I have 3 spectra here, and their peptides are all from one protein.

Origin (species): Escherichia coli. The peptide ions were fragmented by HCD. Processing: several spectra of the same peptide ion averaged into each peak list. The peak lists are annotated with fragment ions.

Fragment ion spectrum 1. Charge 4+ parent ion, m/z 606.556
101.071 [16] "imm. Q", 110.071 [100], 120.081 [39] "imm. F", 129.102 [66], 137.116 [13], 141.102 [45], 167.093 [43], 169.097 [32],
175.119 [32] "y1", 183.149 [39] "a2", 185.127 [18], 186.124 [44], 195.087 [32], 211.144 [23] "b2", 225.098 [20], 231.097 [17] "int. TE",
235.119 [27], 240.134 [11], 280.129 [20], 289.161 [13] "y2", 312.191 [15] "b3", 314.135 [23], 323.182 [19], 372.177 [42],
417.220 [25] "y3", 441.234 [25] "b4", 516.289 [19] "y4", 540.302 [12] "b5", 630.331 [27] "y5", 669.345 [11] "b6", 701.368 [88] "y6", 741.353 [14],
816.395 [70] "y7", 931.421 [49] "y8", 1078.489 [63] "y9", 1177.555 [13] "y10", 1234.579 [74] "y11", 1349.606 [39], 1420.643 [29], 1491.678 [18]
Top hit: PLTEVEQK(+8)AANGVFDDANVQNR (prob. 0.99)

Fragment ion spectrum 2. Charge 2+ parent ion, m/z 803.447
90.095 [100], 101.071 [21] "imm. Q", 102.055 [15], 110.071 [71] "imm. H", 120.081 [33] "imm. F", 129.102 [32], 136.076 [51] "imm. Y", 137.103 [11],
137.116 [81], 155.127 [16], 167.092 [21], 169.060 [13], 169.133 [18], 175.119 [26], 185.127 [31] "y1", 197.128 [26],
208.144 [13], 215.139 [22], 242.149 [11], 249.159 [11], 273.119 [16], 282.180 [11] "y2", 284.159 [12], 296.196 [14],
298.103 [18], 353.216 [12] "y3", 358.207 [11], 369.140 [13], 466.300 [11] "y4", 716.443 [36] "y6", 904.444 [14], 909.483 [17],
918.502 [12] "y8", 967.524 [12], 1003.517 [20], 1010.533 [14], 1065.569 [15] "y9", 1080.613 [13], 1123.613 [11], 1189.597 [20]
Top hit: K(+8)YIQFSDHIIAPR(+10) (prob. 0.99)

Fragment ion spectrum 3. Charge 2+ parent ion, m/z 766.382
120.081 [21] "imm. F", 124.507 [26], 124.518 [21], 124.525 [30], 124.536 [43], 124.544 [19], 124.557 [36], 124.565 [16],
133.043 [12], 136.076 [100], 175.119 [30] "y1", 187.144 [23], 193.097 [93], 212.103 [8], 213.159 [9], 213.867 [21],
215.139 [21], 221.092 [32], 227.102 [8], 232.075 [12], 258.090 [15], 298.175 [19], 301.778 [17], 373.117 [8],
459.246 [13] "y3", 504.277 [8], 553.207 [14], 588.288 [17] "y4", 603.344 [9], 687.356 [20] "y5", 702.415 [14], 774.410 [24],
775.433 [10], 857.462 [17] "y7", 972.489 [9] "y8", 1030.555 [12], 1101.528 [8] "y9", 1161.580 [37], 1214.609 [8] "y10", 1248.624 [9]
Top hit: M(ox)IGIEDGIVEFHR (prob. 0.99)

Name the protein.
Metal-binding protein ZinT (zinT, P76344).

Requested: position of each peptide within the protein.
PLTEVEQKAANGVFDDANVQNR (32-53), MIGIEDGIVEFHR (107-119), KYIQFSDHIIAPR (160-172).

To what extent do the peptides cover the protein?
22% of the protein: 48 of 216 residues.